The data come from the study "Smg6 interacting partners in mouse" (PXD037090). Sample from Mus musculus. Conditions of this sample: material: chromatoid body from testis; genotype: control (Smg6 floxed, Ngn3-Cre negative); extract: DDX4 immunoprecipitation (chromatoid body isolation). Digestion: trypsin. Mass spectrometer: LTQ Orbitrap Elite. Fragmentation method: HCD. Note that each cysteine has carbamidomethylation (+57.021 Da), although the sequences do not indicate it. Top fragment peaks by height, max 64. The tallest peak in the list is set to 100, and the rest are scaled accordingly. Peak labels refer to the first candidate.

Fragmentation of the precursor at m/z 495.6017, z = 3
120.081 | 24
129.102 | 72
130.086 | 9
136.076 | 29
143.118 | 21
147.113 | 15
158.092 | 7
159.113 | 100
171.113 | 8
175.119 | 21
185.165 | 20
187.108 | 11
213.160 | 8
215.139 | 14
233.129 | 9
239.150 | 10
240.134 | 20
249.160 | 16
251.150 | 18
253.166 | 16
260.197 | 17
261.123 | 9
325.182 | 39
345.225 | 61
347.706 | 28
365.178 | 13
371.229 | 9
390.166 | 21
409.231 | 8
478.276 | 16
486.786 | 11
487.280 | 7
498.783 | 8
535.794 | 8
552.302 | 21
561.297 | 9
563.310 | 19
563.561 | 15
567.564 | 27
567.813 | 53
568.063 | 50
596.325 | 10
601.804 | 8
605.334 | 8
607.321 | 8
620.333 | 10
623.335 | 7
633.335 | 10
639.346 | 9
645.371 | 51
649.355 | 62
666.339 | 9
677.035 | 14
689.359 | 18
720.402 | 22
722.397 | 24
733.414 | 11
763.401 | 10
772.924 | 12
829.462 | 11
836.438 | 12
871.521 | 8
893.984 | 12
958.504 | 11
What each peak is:
147.113,y1 +K
260.197,y2 +L
552.302,y4 +YE
649.355,y5 +P
325.182,y5^2
763.401,y6 +N
171.113,b2 +AV
478.276,b5 +LHG
722.397,b7 +PF
836.438,b8 +N
129.102,y1-18
130.086,y1-17
371.229,y3-18
143.118,a2
390.166,int PYE
120.081,imm F
136.076,imm Y
Top candidate: AVLHGPFNPYELK [confident, 99%]
Modifications: none
Share of listed intensity explained: 33%
Bonds covered: 7 of 12
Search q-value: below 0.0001
From protein: ATP-dependent RNA helicase TDRD9 (Tdrd9, Q14BI7)
Residues: 1148-1160
Taxon: Mus musculus
Residues the ladder does not order: A1-V2, L3-G5, P6-F7, Y10-E11